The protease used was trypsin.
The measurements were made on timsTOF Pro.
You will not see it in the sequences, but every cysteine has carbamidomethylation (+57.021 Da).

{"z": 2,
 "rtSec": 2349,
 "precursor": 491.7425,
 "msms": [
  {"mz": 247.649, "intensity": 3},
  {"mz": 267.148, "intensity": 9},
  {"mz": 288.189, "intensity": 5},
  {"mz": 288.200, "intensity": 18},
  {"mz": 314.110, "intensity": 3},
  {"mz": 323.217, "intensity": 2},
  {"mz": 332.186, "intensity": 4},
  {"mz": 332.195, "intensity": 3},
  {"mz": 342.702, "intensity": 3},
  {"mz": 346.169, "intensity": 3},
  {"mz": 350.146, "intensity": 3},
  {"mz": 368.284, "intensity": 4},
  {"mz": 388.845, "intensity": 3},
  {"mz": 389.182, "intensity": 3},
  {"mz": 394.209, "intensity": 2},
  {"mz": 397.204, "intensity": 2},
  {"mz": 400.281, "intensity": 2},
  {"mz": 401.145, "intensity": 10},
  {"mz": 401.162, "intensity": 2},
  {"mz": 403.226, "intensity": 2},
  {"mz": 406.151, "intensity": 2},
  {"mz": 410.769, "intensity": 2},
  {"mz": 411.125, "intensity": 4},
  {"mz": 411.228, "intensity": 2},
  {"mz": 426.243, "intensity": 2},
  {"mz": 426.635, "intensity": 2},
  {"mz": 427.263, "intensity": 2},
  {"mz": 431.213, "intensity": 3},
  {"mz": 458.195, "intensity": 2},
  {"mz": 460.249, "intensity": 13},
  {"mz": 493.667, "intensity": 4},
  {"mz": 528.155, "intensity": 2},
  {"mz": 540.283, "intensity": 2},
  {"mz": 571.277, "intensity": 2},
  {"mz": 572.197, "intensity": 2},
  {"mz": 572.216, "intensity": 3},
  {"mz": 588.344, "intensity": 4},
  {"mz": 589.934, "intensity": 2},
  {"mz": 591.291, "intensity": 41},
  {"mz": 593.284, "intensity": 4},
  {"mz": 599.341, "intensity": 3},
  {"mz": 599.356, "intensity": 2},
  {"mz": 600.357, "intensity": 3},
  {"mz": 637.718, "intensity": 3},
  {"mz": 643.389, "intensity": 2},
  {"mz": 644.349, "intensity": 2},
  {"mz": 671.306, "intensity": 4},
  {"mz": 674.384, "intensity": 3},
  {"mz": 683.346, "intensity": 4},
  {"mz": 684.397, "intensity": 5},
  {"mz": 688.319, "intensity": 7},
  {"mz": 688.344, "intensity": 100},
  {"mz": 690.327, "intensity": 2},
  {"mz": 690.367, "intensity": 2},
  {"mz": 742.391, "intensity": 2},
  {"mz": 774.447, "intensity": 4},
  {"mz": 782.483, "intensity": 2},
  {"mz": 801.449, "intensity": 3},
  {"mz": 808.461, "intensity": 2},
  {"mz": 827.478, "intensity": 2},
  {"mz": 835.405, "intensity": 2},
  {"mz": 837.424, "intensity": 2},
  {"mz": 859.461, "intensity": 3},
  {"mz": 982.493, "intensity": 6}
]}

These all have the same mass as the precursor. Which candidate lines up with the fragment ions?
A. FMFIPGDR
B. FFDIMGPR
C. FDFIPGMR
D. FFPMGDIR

(D)
A count of matched b and y ions gives 1 for A, 2 for B, 1 for C and 6 for D.

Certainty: very high, 99%
Fragment matches:
  288.20 y2
  403.23 y3
  460.25 y4
  591.29 y5
  688.34 y6
  835.41 y7
  671.31 y6-NH3
  267.15 a2
  401.15 internal PMGD